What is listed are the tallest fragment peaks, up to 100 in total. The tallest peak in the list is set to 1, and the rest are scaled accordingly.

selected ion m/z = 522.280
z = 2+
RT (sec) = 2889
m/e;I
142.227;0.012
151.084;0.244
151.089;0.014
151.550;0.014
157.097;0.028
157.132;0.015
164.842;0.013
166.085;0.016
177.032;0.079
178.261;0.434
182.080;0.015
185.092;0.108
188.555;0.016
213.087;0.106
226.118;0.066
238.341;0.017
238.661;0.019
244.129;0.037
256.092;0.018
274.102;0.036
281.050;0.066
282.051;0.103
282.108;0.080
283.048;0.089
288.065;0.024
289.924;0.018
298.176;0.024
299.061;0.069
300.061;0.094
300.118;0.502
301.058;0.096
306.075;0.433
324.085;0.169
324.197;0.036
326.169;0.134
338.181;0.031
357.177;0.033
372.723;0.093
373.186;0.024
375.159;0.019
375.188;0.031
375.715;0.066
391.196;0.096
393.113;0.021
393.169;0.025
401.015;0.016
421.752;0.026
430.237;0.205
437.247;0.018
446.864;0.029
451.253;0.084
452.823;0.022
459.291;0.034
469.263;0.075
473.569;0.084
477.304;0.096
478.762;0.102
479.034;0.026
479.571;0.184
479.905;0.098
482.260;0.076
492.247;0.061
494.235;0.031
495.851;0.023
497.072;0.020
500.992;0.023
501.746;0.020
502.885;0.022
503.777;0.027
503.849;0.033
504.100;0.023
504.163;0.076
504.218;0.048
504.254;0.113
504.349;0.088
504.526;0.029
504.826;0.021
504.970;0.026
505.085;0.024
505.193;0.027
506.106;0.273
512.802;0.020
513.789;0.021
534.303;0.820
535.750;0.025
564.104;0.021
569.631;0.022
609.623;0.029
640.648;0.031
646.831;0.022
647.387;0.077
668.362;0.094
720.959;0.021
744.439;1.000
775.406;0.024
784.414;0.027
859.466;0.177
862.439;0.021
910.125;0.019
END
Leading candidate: SPDPLPVRY
Estimated probability: 99%
Modified residues: none
Monoisotopic mass: 1042.5447 Da
Backbone bonds with an ion: 8 of 8
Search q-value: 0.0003
Protein match: Cytosolic endo-beta-N-acetylglucosaminidase (ENGASE, Q8NFI3)
Protein's organism: Homo sapiens
Residues the ladder does not order: none
Interpreted peaks: y1 (182.080); y2 (338.181); y3 (437.247); y4 (534.303); y5 (647.387); y5(2+) (324.197); y6 (744.439); y6(2+) (372.723); y7 (859.466); y7(2+) (430.237); y8(2+) (478.762); b2 (185.092); b3 (300.118); b3-H2O (282.108); b5-H2O (492.247); a2 (157.097); internal PD (213.087); internal DPL (326.169)

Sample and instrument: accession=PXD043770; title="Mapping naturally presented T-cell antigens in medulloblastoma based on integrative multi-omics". Taxon: Homo sapiens. Conditions of this sample: material: brain tumor tissue; clinical group: medulloblastoma; extract: HLA class I immunoprecipitation (W6/32). The peptides were analyzed without enzymatic digestion. These are CID spectra acquired on Orbitrap Fusion Lumos.